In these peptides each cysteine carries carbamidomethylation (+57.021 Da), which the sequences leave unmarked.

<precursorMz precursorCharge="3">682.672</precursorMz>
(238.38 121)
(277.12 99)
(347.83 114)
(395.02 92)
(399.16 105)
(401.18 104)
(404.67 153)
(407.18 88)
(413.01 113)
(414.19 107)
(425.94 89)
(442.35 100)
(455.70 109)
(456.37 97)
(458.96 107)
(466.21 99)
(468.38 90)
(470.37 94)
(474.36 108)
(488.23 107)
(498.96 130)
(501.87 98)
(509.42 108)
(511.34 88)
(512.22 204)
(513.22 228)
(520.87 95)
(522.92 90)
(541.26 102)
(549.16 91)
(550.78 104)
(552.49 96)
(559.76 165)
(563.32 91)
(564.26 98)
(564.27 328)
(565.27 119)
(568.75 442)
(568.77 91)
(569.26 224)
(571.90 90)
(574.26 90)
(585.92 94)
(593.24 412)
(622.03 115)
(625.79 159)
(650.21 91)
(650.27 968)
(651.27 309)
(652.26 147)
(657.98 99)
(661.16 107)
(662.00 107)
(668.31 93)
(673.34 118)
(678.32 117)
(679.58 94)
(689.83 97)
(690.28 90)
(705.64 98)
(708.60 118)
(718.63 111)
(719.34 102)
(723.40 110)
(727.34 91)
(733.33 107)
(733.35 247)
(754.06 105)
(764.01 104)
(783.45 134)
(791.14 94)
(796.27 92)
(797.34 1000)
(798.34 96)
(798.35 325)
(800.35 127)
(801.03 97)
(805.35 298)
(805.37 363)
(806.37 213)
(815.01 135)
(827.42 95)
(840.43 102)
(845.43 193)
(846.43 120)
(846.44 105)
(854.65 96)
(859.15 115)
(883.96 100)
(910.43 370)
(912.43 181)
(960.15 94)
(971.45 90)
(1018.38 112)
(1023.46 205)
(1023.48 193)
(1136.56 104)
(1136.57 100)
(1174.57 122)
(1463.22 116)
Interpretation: YLM(+15.99)KSPTGEIIFGGETMR - 0.90
Elemental formula: C90H144N22O28S2 | Calculated mass: 2044.9962 Da | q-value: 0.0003 | Source protein: Photosystem II CP43 reaction center protein (psbC, P05700) | Observed mass: 2044.994 Da | Order taken from the database: Y1-L2, M3-I10, G14-E15, T16-R18
What each peak is:
m/z 797.34: y7
m/z 650.27: y6
m/z 568.75: b10 2+
m/z 593.24: y5
m/z 910.43: y8
m/z 651.27: y6 13C
m/z 1023.46: y9 or b9
m/z 512.22: y9 2+ or b9 2+
m/z 625.79: b11 2+
m/z 1136.56: b10
m/z 719.34: b6-NH3
m/z 277.12: b2
m/z 798.34: y7 13C
m/z 727.34: b13 2+
m/z 407.18: y3

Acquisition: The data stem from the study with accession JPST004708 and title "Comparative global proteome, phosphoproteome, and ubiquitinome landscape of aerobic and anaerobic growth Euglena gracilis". Sample source (organism): Euglena gracilis. Sample details: strain: NIES-48; material: cells; treatment: aerobic; medium: nitrogen-free modified Cramer-Myers medium pH 3.5; extract: K-epsilon-GG ubiquitin remnant peptide enrichment; method: timsTOF HT, 60 min gradient, DDA. The digesting enzyme was trypsin. Expect fragment mass errors of up to 0.5 m/z.